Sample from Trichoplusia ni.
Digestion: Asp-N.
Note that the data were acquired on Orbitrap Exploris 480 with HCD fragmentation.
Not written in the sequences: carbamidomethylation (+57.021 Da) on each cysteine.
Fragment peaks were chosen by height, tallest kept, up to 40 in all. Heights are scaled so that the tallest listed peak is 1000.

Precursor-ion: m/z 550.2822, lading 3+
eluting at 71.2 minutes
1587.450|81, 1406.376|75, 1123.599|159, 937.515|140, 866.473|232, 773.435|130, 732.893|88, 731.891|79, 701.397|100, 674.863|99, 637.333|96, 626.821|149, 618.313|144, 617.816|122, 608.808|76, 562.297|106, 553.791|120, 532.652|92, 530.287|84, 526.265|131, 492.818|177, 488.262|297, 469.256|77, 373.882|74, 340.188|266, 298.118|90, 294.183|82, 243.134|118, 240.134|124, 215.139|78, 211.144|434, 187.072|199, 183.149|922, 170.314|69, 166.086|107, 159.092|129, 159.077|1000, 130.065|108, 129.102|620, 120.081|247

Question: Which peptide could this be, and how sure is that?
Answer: DAPIEWATKTNQKF
Est. probability: 0.99

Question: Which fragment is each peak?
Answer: 120.081 = immonium F; 159.077 = a2; 159.092 = immonium W; 166.086 = y1; 183.149 = int(PI-CO); 187.072 = b2; 211.144 = int(PI); 215.139 = int(IE-CO); 243.134 = int(IE); 294.183 = y2; 340.188 = int(PIE); 469.256 = y8++; 488.262 = y12+++; 526.265 = int(PIEW); 553.791 = y9-NH3++; 562.297 = y9++; 617.816 = y10-H2O++; 618.313 = y10-NH3++; 626.821 = y10++; 637.333 = y5; 731.891 = y12++; 866.473 = y7; 937.515 = y8; 1123.599 = y9